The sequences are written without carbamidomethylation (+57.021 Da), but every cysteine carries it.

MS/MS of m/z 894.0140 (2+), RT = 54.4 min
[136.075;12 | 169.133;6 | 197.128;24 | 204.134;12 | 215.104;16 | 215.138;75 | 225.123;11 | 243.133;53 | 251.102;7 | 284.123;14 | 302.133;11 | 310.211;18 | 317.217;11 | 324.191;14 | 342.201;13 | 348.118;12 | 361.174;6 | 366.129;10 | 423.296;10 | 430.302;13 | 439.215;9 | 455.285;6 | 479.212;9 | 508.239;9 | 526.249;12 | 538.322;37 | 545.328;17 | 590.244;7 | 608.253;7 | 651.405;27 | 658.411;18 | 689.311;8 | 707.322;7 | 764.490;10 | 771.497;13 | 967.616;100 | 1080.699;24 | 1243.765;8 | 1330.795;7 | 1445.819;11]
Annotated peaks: 204.134 -> y2 +KG; 317.217 -> y3 +I; 430.302 -> y4 +I; 545.328 -> y5 +D; 658.411 -> y6 +L; 771.497 -> y7 +I; 967.616 -> y9 +PV; 1080.699 -> y10 +L; 1243.765 -> y11 +Y; 1330.795 -> y12 +S; 1445.819 -> y13 +D; 243.133 -> b2 +EI; 342.201 -> b3 +V; 707.322 -> b6 +DSY; 225.123 -> b2-H2O; 324.191 -> b3-H2O; 439.215 -> b4-H2O; 526.249 -> b5-H2O; 689.311 -> b6-H2O; 215.138 -> a2; 169.133 -> internal-PV-CO; 197.128 -> internal-PV; 215.104 -> internal-VD; 251.102 -> internal-SY; 284.123 -> internal-VDS-H2O; 302.133 -> internal-VDS; 310.211 -> internal-LPV; 348.118 -> internal-DSY-H2O; 366.129 -> internal-DSY; 423.296 -> internal-LPVI; 455.285 -> internal-ILDI; 479.212 -> internal-DSYL; 538.322 -> internal-PVILD; 651.405 -> internal-PVILDI; 136.075 -> Imm-Y
Putative peptide: EIVDSYLPVILDIIKG, probability 99%
Formula: C84H139N17O25; Monoisotopic mass: 1786.0128 Da; Error: +0.4 ppm; Share of listed intensity explained: 94%; Bonds covered: 12 of 15; Protein's organism: Homo sapiens; Measured neutral mass: 1786.013 Da; Order taken from the database: E1-I2, P8-V9, K15-G16

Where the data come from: The analysed material came from Homo sapiens. The sample: material: primary proximal tubular epithelial cells; method: SILAC spike-in (heavy reference), Q Exactive. Acquired with HCD fragmentation.